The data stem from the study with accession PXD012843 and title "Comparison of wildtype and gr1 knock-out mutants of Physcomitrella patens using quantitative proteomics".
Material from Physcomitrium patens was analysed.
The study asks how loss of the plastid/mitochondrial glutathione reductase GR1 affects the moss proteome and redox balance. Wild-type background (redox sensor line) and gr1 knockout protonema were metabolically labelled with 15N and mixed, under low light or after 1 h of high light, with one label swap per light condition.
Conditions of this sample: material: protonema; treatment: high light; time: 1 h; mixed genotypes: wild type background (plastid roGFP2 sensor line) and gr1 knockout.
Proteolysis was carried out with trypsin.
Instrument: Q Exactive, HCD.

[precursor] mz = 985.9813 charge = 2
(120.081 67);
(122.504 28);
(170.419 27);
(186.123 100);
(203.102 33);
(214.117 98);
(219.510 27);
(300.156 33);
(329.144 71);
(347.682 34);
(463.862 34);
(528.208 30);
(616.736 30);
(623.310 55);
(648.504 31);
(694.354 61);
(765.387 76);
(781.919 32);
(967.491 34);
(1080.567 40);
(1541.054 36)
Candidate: NVDFSAEQLAAGVESHLPS
Reliability: 90%
Alternatives: none found
PTMs: none
Calculated mass: 1969.9381 Da
Precursor error: +5.0 ppm
Explained intensity: 45%
Cleavages seen: 5 of 18
Source protein: Glycine cleavage system P protein (LOC112278523, A0A2K1IAR7)
Residues: 513-531
Neutral mass: 1969.948 Da
Specificity: one end was not made by the enzyme
Stretches of unproven order: N1-V2, F4-Q8, A10-L17, P18-S19
Ion assignments:
* 120.081 = imm F
* 186.123 = a2
* 203.102 = y2
* 214.117 = b2
* 329.144 = b3
* 967.491 = y10
* 1080.567 = y11